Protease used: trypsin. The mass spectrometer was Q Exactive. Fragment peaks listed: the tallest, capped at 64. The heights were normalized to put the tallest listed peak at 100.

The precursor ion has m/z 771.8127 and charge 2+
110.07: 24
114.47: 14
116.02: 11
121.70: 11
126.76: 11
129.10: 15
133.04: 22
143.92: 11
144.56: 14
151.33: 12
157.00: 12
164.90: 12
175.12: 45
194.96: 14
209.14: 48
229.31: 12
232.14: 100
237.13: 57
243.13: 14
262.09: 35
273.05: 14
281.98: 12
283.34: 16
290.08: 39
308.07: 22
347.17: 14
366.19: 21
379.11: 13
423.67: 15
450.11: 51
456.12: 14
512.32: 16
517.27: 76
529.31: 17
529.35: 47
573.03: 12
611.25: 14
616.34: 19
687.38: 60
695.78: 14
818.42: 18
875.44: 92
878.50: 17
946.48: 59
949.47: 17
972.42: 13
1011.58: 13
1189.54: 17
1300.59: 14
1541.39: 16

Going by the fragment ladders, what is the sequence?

Precursor m/z = 771.8127, charge = 2+, neutral mass = 1541.611 Da.

y ions: C-terminus first, starting mass water plus a proton (19.018):
y1 175.12: +156.10 = R
y2 232.14: +57.02 = G
y3 347.17: +115.03 = D
y5 517.27: +170.10 = maybe A + V, or G + L/I; order not shown
y6 616.34: +99.07 = V
y7 687.38: +71.04 = A
y8 818.42: +131.04 = M
y9 875.44: +57.02 = G
y10 946.48: +71.04 = A
Intact peptide (MH+) less the final y ion: 596.14 = residues left unassigned

Take a proton (1.007) as the start and read the b series from the N-terminus:
b2 290.08: +289.07 = maybe C(+57.02) + E; order not shown
b3 450.11: +160.03 = C(+57.02)

Joining the ladders at b 450.11 and y 946.48: 147.04 = M(+15.99)

Putting the steps together: <289.07>C(cam)M(ox)AGMAV<170.10>DGR. This is not a full sequence.

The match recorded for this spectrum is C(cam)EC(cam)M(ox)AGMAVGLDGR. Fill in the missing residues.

Gap 289.07 -> C(cam)E (289.073)
Gap 170.10 -> GL (170.106)
The whole peptide comes to 1541.609 Da, against 1541.611 measured.

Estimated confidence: almost certain, 99%
Peak annotations: 232.14 is y2, 875.44 is y9, 517.27 is y5, 687.38 is y7, 946.48 is y10, 450.11 is b3, 175.12 is y1, 290.08 is b2, 262.09 is a2, 133.04 is a1, 308.07 is internal C(cam)M(ox), 616.34 is y6, 818.42 is y8, 1189.54 is y12-CH4SO, 347.17 is y3, 379.11 is internal C(cam)M(ox)A